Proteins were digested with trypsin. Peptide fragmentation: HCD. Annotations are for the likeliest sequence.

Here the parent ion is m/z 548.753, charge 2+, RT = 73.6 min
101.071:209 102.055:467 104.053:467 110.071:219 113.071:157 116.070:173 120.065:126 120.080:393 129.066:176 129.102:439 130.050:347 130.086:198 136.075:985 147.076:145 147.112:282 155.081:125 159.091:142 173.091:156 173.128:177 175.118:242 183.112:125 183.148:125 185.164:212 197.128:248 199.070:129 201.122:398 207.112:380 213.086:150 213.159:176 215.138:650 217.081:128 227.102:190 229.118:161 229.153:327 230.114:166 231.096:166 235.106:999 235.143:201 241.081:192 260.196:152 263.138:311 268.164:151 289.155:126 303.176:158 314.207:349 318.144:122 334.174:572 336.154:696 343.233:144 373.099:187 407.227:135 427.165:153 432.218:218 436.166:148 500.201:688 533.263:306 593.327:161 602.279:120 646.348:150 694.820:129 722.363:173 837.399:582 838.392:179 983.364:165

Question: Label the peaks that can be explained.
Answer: 837.399 (y(7)), 102.055 (immonium E), 104.053 (immonium M), 129.102 (y(1)-H2O), 120.080 (immonium F), 314.207 (y(3)-NH3), 147.112 (y(1)), 101.071 (a(2)), 130.086 (y(1)-NH3), 129.066 (b(2)), 722.363 (y(6)), 593.327 (y(5)), 260.196 (y(2))

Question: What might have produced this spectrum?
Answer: AGMDEFDALK
Estimated probability: 0.99
Other possibilities: -

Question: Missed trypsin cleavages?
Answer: Zero.

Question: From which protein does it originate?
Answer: Amidohydrolase (GXM18_16010, A0ABX6JDN5), residues 320 to 329.

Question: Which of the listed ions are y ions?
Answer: y1, y2, y5, y6 and y7.

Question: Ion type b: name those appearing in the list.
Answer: b2.